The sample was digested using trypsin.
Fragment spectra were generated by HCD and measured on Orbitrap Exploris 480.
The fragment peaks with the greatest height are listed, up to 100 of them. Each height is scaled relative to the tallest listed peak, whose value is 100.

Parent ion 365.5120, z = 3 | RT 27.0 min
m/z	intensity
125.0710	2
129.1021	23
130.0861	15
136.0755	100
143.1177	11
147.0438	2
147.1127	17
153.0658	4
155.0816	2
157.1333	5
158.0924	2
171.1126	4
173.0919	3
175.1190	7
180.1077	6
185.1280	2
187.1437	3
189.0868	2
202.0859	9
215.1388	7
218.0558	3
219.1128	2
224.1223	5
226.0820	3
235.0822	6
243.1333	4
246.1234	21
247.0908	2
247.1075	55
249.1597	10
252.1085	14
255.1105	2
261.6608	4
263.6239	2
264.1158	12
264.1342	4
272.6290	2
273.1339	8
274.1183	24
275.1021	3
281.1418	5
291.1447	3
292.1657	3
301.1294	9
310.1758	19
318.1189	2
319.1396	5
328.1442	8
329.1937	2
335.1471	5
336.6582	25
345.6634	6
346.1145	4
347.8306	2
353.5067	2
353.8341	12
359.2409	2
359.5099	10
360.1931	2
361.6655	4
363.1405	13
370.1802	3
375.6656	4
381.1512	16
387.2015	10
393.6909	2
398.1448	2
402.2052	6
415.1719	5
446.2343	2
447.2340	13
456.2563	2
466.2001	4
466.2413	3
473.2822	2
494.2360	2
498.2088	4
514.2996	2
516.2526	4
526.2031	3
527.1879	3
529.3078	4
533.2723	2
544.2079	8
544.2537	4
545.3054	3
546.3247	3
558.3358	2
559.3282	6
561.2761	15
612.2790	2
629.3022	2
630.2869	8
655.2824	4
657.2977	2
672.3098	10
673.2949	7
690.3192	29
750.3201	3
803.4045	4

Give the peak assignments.
136.0755 = immonium Y; 690.3192 = y5+; 336.6582 = y5-H2O++; 274.1183 = b2-H2O+; 129.1021 = y1-H2O+; 310.1758 = y2+; 147.1127 = y1+; 381.1512 = int. ENH; 130.0861 = y1-NH3+; 561.2761 = y4+; 252.1085 = int. NH; 447.2340 = y3+; 363.1405 = int. ENH-H2O; 387.2015 = b3-H2O+; 672.3098 = y5-H2O+; 359.5099 = prec-H2O+++; 301.1294 = int. HY; 273.1339 = int. HY-CO; 630.2869 = b5-H2O+; 215.1388 = int. IE-CO; 673.2949 = y5-NH3+; 402.2052 = y6++; 345.6634 = y5++; 281.1418 = y4++; 415.1719 = int. NHY; 224.1223 = y3++; 264.1342 = a2+; 466.2001 = b7-NH3++; 544.2537 = y4-NH3+; 243.1333 = int. IE; 803.4045 = y6+; 292.1657 = y2-H2O+; 275.1021 = b2-NH3+; 272.6290 = y4-NH3++; 494.2360 = int. IENH; 393.6909 = y6-NH3++

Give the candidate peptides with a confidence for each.
QYIENHYK, very strong, 99%

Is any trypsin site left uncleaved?
There are none.